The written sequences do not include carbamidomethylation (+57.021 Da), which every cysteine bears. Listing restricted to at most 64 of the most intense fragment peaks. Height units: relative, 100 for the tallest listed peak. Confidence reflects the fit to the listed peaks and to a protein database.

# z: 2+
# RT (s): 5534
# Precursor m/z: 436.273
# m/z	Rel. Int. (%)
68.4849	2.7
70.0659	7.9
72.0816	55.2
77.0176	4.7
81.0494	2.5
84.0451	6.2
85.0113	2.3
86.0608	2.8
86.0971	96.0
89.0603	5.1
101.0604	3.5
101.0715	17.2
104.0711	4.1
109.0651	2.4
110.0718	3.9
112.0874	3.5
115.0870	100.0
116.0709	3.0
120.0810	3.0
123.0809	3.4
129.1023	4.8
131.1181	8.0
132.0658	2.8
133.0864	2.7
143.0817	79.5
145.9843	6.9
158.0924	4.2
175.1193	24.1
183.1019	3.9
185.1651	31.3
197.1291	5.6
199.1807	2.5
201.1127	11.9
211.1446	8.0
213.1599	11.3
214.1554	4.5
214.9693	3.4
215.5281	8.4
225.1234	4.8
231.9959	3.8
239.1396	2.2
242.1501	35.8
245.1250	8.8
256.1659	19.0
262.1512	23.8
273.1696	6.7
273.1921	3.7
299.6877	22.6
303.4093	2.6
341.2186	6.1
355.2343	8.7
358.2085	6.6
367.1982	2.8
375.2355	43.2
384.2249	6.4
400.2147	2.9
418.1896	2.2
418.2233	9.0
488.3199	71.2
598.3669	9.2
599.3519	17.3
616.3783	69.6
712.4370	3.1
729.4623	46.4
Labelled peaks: {"imm V": 72.0816, "imm Q-NH3": 84.0451, "imm L/I": 86.0971, "imm Q": 101.0715, "imm R-NH3": 112.0874, "a1+": 115.0870, "b1+": 143.0817, "y1-NH3+": 158.0924, "y1+": 175.1193, "int LQ-CO": 214.1554, "int LQ": 242.1501, "y2-NH3+": 245.1250, "b2+": 256.1659, "y2+": 262.1512, "y5-H2O++": 299.6877, "int LQI": 355.2343, "y3-NH3+": 358.2085, "b3-NH3+": 367.1982, "y3+": 375.2355, "b3+": 384.2249, "y4+": 488.3199, "y5-H2O+": 598.3669, "y5-NH3+": 599.3519, "y5+": 616.3783, "y6-NH3+": 712.4370, "y6+": 729.4623}
Putative peptide: [Carbamyl]-VLQILSR - good, 85%
Modified residues: carbamylation on the N-terminus | Formula: C38H70N12O11 | Theoretical neutral mass: 870.5287 Da | Bond coverage: 6 of 6 | Protein match: Negative regulator of genetic competence ClpC/MecB (clpC, A0A0S4KTH2) | Location: 189-195 | Protein's organism: Candidatus Nitrospira | Neutral mass: 870.531 Da | Stretches of unproven order: none

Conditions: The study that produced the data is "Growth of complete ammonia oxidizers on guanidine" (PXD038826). Sample: Candidatus Nitrospira inopinata. The digesting enzyme was trypsin. For these measurements the instrument was Q Exactive HF and fragmentation was done by HCD.